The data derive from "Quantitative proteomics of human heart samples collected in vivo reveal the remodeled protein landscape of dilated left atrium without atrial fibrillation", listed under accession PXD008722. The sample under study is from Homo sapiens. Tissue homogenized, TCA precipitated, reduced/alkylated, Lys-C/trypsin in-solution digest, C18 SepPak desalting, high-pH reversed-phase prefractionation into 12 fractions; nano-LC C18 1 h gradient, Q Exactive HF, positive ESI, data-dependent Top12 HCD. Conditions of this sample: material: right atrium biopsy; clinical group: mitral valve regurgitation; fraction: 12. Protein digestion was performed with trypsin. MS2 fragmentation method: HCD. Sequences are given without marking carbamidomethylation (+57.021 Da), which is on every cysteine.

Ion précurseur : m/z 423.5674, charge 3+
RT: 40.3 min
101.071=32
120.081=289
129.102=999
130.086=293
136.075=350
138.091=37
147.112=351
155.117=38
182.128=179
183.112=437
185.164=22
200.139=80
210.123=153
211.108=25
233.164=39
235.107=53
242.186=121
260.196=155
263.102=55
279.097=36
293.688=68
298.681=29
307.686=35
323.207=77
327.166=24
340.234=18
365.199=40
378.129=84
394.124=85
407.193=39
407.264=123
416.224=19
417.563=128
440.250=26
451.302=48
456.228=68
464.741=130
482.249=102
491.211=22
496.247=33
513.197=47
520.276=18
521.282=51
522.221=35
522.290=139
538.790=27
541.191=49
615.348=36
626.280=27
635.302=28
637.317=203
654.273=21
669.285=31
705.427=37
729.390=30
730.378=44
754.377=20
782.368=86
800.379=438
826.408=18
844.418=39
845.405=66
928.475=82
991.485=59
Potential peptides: {"QVLKYDDFLK": "confident, 99%"}
Monoisotopic mass: 1267.6812 Da | Intensity explained: 80% | From protein: Rho GTPase-activating protein 1 (ARHGAP1, Q07960) | Order not shown by the fragments: Q1-V2
Explained peaks:
101.071=32 <a1>
120.081=289 <immonium F>
129.102=999 <y1-H2O>
130.086=293 <y1-NH3>
136.075=350 <immonium Y>
138.091=37 <unassigned>
147.112=351 <y1>
155.117=38 <unassigned>
182.128=179 <unassigned>
183.112=437 <unassigned>
185.164=22 <unassigned>
200.139=80 <a2>
210.123=153 <b2-H2O>
211.108=25 <b2-NH3>
233.164=39 <unassigned>
235.107=53 <DF-CO internal>
242.186=121 <y2-H2O>
260.196=155 <y2>
263.102=55 <DF internal>
279.097=36 <YD internal>
293.688=68 <unassigned>
298.681=29 <unassigned>
307.686=35 <b5-H2O²⁺>
323.207=77 <b3-H2O>
327.166=24 <unassigned>
340.234=18 <unassigned>
365.199=40 <b6-H2O²⁺>
378.129=84 <DDF internal>
394.124=85 <YDD internal>
407.193=39 <KYD internal>
407.264=123 <y3>
416.224=19 <unassigned>
417.563=128 <parent-H2O³⁺>
440.250=26 <unassigned>
451.302=48 <b4-H2O>
456.228=68 <y7-NH3²⁺>
464.741=130 <y7²⁺>
482.249=102 <unassigned>
491.211=22 <DDFL internal>
496.247=33 <b8-H2O²⁺>
513.197=47 <unassigned>
520.276=18 <LKYD internal>
521.282=51 <y8²⁺>
522.221=35 <KYDD internal>
522.290=139 <y4>
538.790=27 <unassigned>
541.191=49 <YDDF internal>
615.348=36 <b5-NH3>
626.280=27 <unassigned>
635.302=28 <unassigned>
637.317=203 <y5>
654.273=21 <unassigned>
669.285=31 <unassigned>
705.427=37 <unassigned>
729.390=30 <b6-H2O>
730.378=44 <b6-NH3>
754.377=20 <unassigned>
782.368=86 <y6-H2O>
800.379=438 <y6>
826.408=18 <unassigned>
844.418=39 <b7-H2O>
845.405=66 <b7-NH3>
928.475=82 <y7>
991.485=59 <b8-H2O>